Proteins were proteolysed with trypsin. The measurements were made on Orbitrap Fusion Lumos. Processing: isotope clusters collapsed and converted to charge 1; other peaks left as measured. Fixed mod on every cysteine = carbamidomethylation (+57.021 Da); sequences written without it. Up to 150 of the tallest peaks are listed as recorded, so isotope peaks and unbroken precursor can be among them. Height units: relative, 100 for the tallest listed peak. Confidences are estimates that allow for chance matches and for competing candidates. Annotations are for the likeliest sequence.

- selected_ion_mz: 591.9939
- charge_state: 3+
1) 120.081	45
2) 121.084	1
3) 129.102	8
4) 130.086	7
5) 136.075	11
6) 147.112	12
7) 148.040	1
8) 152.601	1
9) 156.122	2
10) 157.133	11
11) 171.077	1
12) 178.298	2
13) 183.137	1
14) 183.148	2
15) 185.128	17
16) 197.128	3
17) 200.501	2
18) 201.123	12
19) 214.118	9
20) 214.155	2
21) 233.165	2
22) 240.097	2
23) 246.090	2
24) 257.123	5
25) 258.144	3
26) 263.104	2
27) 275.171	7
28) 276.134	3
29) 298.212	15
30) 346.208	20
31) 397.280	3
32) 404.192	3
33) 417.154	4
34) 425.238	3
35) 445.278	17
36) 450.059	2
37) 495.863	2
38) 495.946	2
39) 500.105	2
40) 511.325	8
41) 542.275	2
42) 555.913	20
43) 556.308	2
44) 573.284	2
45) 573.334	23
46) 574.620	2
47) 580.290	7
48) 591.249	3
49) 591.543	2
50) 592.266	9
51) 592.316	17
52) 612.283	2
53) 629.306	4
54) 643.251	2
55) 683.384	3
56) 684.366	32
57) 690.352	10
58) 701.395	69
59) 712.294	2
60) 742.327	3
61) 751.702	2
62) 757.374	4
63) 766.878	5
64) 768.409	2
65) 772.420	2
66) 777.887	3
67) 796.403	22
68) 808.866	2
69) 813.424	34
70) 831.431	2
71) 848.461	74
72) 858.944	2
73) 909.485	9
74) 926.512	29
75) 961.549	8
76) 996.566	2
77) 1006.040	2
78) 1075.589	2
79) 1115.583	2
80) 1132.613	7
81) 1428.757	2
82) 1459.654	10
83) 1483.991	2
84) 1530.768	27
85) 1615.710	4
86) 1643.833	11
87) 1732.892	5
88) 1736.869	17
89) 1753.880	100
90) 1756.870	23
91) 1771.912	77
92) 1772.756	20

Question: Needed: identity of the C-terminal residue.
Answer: K, lysine.

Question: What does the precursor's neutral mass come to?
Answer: In daltons, 1772.960, from (m/z − 1.00728) × 3.

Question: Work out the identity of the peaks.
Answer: y1 +K (147.112), y2 +Q (275.171), y3 +A (346.208), y4 +V (445.278), y5 +Q (573.334), y6 +Q (701.395), y7 +F (848.461), y8 +L (961.549), y9 +N (1075.589), y10 +G (1132.613), b2 +IA (185.128), b3 +I (298.212), b4 +V (397.280), b5 +N (511.325), b8 +MGN (813.424), b9 +L (926.512), b13 (1428.757), y1-H2O (129.102), y1-NH3 (130.086), y2-NH3 (258.144), y5-NH3 (556.308), y6-NH3 (684.366), y7-NH3 (831.431), y10-NH3 (1115.583), b8-NH3 (796.403), b9-NH3 (909.485), a2 (157.133), int VN (214.118), int NM (246.090), int QQ (257.123), int FQ (276.134), int FQQ (404.192), int NMGN (417.154), immonium F (120.081), immonium F iso1 (121.084)

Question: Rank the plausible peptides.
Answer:
  IAIVNMGNLFQQVAQK, probability 0.99

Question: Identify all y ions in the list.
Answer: y1, y2, y3, y4, y5, y6, y7, y8, y9 and y10.